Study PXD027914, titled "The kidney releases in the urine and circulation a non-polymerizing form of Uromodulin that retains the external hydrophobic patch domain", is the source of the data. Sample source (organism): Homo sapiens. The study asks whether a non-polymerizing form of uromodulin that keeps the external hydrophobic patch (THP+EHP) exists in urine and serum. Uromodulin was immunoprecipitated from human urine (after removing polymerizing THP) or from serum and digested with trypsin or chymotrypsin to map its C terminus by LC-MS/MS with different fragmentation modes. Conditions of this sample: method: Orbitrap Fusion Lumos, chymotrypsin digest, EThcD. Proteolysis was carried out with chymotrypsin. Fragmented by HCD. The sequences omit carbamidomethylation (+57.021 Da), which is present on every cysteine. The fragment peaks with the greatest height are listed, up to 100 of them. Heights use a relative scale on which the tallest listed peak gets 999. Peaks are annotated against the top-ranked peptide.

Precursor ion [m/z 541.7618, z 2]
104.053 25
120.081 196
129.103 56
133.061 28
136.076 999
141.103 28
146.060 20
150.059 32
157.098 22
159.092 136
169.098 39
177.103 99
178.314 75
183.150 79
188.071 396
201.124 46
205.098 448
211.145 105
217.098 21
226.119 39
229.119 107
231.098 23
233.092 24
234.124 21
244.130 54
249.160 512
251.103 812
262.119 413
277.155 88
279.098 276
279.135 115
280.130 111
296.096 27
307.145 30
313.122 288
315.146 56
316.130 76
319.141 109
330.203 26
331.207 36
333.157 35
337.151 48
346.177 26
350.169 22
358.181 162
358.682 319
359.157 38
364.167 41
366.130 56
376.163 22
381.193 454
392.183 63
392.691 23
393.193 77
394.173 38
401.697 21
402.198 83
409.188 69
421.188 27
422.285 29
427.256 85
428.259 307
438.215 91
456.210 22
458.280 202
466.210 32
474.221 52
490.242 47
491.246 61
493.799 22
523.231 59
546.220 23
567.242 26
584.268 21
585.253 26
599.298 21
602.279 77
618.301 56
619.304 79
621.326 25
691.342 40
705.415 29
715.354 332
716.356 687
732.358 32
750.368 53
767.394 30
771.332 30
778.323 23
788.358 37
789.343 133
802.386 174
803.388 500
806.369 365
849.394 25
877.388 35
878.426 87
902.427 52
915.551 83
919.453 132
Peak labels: imm(Y) = 136.076 | a2 = 249.160 | y1 = 205.098 | y6 = 806.369 | imm(W) = 159.092 | y6-NH3 = 789.343 | y7 = 919.453 | b2 = 277.155 | b7 = 878.426 | y2-NH3 = 316.130 | b3 = 392.183 | y2-H2O = 315.146 | b6 = 750.368 | internal DKTE = 474.221 | y7-NH3 = 902.427 | y5 = 691.342 | internal TEQ = 359.157 | y6-H2O = 788.358 | y2 = 333.157 | b6-H2O = 732.358 | y5++ = 346.177 | b5 = 621.326 | y4-NH3 = 546.220
Suggested sequence: YLDKTEQW
Est. probability: 0.99
Mods: none | Calculated monoisotopic mass: 1081.5080 Da | Mass error: +0.9 ppm | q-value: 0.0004 | Order not shown by the fragments: K4-T5